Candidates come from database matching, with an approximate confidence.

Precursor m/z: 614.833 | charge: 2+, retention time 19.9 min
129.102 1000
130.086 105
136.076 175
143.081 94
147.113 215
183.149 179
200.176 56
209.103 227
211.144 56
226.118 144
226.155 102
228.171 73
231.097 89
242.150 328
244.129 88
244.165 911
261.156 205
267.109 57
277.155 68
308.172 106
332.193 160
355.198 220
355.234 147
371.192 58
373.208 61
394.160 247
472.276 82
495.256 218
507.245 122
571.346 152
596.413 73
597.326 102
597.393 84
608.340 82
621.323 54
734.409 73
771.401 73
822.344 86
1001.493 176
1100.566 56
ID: KVTEYLYANK [very strong, 99%]
Mods: none; Theoretical neutral mass: 1227.6499 Da; Share of listed intensity explained: 49%; Backbone bonds with an ion: 8 of 9; Protein: NAD-dependent malic enzyme, mitochondrial (ME2, P23368); Organism: Homo sapiens; Measured neutral mass: 1227.651 Da; Order taken from the database: T3-E4
Explained peaks:
ion	m/z
y1-H2O	129.102
y1-NH3	130.086
imm(Y)	136.076
y1	147.113
a2	200.176
b2-NH3	211.144
b2	228.171
y2-NH3	244.129
y2	261.156
y3	332.193
int(TEY)	394.160
y4	495.256
int(TEYL)	507.245
y5	608.340
b5	621.323
b6	734.409
y6	771.401
y8	1001.493
y9	1100.566

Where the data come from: In terms of species, the sample is from Homo sapiens. Recorded for this sample: clinical group: histologically normal; time: adult; material: monocytes; extract: basic reversed-phase peptide fractionation; method: basic reversed-phase fractionation, LTQ Orbitrap Elite; fraction: 09. The method of fragmentation was HCD.